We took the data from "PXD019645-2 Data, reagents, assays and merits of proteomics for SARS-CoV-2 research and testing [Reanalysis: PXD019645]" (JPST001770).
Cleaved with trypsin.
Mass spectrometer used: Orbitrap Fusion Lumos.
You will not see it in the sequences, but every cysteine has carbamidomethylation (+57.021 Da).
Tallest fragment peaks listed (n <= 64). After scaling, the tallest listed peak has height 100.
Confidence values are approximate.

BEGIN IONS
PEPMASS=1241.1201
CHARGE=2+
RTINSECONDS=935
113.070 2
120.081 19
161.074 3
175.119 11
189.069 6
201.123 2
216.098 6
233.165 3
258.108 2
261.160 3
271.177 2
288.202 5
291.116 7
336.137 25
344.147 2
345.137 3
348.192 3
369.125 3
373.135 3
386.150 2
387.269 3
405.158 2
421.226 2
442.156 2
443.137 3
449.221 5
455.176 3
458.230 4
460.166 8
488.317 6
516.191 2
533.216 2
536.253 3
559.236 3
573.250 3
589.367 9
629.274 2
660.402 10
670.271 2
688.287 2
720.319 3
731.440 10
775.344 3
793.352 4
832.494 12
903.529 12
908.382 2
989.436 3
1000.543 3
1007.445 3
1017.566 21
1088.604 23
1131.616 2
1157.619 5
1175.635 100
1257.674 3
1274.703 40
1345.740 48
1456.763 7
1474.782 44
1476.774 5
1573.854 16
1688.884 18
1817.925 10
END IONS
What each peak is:
175.119 y1 +R
288.202 y2 +L
387.269 y3 +V
488.317 y4 +T
589.367 y5 +T
660.402 y6 +A
731.440 y7 +A
832.494 y8 +T
903.529 y9 +A
1017.566 y10 +N
1088.604 y11 +A
1175.635 y12 +S
1274.703 y13 +V
1345.740 y14 +A
1474.782 y15 +E
1573.854 y16 +V
1688.884 y17 +D
1817.925 y18 +E
189.069 b2 +GM
336.137 b3 +F
449.221 b4 +L
536.253 b5 +S
793.352 b7 +QE
908.382 b8 +D
1007.445 b9 +V
271.177 y2-17
1000.543 y10-17
1157.619 y12-18
1257.674 y13-17
1456.763 y15-18
775.344 b7-18
989.436 b9-18
161.074 a2
421.226 a4
201.123 internal LS
216.098 internal SQ
233.165 internal FL-28
258.108 internal QE
261.160 internal FL
344.147 internal EDV
345.137 internal SQE
348.192 internal FLS
373.135 internal QED
460.166 internal SQED
120.081 immonium F
Candidate peptides:
- GMFLSQEDVEAVSANATAATTVLR - 0.99
Mods: none
Chemical formula: C105H173N29O38S
Cleavages seen: 22 of 23
Neutral mass: 2480.226 Da